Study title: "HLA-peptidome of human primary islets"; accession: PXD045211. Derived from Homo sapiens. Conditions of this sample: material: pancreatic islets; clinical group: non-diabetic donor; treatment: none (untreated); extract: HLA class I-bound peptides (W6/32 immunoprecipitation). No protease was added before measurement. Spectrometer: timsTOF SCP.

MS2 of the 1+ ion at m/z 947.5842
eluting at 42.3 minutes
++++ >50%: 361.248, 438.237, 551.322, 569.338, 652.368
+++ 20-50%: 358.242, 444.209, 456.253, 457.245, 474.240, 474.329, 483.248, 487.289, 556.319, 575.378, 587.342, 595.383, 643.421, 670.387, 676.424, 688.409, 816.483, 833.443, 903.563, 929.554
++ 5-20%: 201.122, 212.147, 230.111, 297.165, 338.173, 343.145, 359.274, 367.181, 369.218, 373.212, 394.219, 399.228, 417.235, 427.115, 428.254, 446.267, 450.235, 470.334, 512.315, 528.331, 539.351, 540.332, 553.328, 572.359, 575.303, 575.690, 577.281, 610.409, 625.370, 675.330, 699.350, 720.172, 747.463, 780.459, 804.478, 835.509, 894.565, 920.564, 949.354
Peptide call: SLATTLTKI
Chance of being right: 99%
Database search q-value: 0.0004; Protein: Coatomer subunit beta (COPB1, P53618); Position in protein: 556-564; Protein's organism: Homo sapiens; Stretches of unproven order: S1-L2, T7-K8
Peaks accounted for:
201.122: b2
361.248: y3
373.212: b4
417.235: int TTLT
456.253: b5-H2O
474.329: y4
569.338: b6-H2O
575.378: y5
587.342: b6
670.387: b7-H2O
676.424: y6
747.463: y7
816.483: b8
929.554: parent-H2O